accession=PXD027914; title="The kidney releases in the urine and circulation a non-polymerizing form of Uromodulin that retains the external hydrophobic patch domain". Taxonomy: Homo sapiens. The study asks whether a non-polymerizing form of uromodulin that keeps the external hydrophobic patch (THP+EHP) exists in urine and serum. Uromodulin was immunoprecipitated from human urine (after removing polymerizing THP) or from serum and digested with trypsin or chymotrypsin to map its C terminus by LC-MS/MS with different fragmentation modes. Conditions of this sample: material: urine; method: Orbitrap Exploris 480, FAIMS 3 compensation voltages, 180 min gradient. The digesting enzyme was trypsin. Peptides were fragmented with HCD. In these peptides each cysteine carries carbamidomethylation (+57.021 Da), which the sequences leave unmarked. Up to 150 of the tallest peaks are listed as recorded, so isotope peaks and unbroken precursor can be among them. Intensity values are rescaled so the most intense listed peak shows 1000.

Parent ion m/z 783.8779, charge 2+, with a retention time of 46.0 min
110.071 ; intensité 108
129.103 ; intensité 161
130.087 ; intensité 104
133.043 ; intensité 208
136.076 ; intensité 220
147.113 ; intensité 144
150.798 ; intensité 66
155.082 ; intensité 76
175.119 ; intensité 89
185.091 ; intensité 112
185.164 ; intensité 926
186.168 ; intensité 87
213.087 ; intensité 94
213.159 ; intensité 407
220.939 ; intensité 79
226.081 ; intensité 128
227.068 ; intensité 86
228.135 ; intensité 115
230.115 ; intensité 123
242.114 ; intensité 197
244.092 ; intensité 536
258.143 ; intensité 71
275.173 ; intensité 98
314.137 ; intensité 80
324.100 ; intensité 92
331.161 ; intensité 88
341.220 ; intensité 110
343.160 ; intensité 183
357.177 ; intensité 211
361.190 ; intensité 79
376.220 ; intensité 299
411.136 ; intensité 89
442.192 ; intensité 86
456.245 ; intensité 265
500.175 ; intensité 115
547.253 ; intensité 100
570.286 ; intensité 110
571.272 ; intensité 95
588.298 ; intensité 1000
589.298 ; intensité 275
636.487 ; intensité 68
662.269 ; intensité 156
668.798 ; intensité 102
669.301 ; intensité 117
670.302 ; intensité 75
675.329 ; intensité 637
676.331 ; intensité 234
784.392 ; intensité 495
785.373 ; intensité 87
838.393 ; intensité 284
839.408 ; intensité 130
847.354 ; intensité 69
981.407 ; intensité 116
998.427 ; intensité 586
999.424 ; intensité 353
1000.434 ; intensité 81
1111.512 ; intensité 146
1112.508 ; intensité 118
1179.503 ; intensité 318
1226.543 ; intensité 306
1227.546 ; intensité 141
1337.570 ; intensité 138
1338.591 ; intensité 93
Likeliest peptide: LVQDICYSPDTQK [firm, 99%]
PTMs: only the fixed ones
Calculated monoisotopic mass: 1565.7396 Da
Precursor mass error: +1.1 ppm
Bond coverage: 10 of 12
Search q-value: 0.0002
Protein: Phenazine biosynthesis-like domain-containing protein (PBLD, P30039)
Residues: 148-160
Protein's organism: Homo sapiens
Peptide ends: one end was not made by the enzyme
Order taken from the database: L1-V2, P9-D10
Marked peaks:
ion	m/z
y5	588.298
a2	185.164
y6	675.329
y8	998.427
internal QD	244.092
b2	213.159
y8 13C	999.424
y10	1226.543
y3	376.220
y7	838.393
y5 13C	589.298
b4	456.245
y6 13C	676.331
Imm-Y	136.076
internal QDI	357.177
Imm-C(cam)	133.043
internal VQD	343.160
y1-H2O	129.103
y9	1111.512
y1	147.113
y10 13C	1227.546
y11-NH3	1337.570
internal TQ	230.115
y9 13C	1112.508
y11-H2O(2+) 13C	669.301
y8-NH3	981.407
internal VQ	228.135
internal SP	185.091
b3	341.220
y5-H2O	570.286
y1-NH3	130.087
y11-H2O(2+)	668.798
y9-H2O(2+)	547.253
y2	275.173
y5-NH3	571.272
internal PD	213.087
internal CY	324.100
internal CYS	411.136
a2 13C	186.168
internal PDTQ	442.192
y8 13C2	1000.434
internal PDT	314.137
y2-NH3	258.143